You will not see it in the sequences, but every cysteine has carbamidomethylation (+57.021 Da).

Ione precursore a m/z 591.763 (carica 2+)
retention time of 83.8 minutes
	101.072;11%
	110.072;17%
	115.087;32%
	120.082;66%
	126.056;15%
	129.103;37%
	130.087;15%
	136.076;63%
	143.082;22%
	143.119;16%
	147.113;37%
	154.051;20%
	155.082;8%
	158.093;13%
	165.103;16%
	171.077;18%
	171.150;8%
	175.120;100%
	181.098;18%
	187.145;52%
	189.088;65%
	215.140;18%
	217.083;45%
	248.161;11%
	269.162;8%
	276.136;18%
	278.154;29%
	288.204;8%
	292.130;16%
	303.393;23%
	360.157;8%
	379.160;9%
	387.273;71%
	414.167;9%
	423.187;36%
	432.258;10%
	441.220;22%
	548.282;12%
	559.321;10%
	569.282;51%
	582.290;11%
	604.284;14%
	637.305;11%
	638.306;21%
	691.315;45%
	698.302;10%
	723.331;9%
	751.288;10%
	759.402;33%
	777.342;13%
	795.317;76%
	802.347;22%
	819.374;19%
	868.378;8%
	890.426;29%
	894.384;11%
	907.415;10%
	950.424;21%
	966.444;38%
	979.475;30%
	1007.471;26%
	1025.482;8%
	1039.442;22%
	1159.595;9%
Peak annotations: 147.11 [y1], 278.15 [y2], 441.22 [y3], 604.28 [y4], 691.32 [y5], 819.37 [y6], 966.44 [y7], 217.08 [b2], 129.10 [y1-H2O], 130.09 [y1-NH3], 802.35 [y6-NH3], 189.09 [a2], 379.16 [QSY internal], 414.17 [SYY internal], 101.07 [imm Q], 120.08 [imm F], 136.08 [imm Y]
Call: SEFQSYYMK
Assignment confidence: 0.99
Could also be: none
Modified residues: none
Monoisotopic mass: 1181.5063 Da
Backbone bonds with an ion: 7 of 8
Residues whose order the peaks leave open: S1-E2

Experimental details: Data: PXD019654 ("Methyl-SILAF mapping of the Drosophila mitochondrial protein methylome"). Source organism: Drosophila melanogaster. Protease: trypsin. Fragmentation type: HCD.